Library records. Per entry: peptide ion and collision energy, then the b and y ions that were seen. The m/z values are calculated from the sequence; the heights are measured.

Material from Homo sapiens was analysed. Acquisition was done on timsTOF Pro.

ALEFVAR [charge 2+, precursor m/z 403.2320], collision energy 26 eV
246.156 : 14.6 (y2); 314.171 : 19.0 (b3); 345.224 : 20.6 (y3); 492.293 : 100.0 (y4); 621.336 : 92.4 (y5); 734.420 : 21.1 (y6)

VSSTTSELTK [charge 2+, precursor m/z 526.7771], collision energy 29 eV
361.245 : 79.5 (y3); 490.287 : 52.5 (y4); 577.319 : 67.5 (y5); 678.367 : 36.0 (y6); 779.415 : 10.5 (y7); 866.447 : 100.0 (y8); 953.479 : 38.5 (y9)

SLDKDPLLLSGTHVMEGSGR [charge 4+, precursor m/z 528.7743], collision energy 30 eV
487.230 : 57.9 (y9++); 505.237 : 92.6 (y5); 515.740 : 49.6 (y10++); 559.256 : 89.3 (y11++); 559.272 : 58.7 (b5); 615.798 : 76.9 (y12++); 636.277 : 76.0 (y6); 656.325 : 100.0 (b6); 735.345 : 64.5 (y7); 769.409 : 40.5 (b7)
872.404 : 71.9 (y8); 969.485 : 65.3 (b19++); 973.452 : 22.3 (y9); 995.577 : 74.4 (b9); 1030.474 : 43.8 (y10); 1117.505 : 31.4 (y11)